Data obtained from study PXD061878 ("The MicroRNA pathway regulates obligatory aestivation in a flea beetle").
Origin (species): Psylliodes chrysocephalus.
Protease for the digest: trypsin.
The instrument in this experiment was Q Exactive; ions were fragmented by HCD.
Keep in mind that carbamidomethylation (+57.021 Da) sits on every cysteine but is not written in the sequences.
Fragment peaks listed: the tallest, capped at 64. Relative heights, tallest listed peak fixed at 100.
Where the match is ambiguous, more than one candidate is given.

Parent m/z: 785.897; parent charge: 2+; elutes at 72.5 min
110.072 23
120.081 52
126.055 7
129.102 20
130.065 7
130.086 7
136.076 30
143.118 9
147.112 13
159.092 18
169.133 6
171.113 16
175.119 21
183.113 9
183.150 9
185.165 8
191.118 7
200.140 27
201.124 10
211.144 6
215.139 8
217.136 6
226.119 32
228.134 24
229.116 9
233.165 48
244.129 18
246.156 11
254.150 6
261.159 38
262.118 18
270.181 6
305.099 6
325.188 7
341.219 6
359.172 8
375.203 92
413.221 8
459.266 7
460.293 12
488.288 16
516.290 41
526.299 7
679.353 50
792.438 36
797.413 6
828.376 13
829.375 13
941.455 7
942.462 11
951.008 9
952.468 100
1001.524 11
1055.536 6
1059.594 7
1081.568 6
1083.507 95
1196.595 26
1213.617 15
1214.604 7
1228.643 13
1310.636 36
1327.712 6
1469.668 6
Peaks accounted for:
| m/z | ion |
|---|---|
| 120.081 | imm F |
| 136.076 | imm Y |
| 143.118 | int VA-CO |
| 171.113 | int VA |
| 175.119 | y1 |
| 200.140 | int NL-CO |
| 228.134 | int NL |
| 233.165 | a2 |
| 246.156 | y2 |
| 261.159 | b2 |
| 262.118 | int FN |
| 375.203 | b3 |
| 459.266 | y4 |
| 460.293 | a4 |
| 488.288 | b4 |
| 516.290 | y5 |
| 679.353 | y6 |
| 792.438 | y7 |
| 952.468 | y8 |
| 1083.507 | y9 |
| 1196.595 | y10 |
| 1310.636 | y11 |
Peptide call: LFNLMCLYGNVAR - near certain, 99%
Modified residues: only the fixed ones | Theoretical neutral mass: 1569.7796 Da | Bonds covered: 10 of 12 | Protein match: RRM domain-containing protein (PSYICH_LOCUS335, A0A9P0CGZ6) | Position in protein: 236-248 | Neutral mass: 1569.779 Da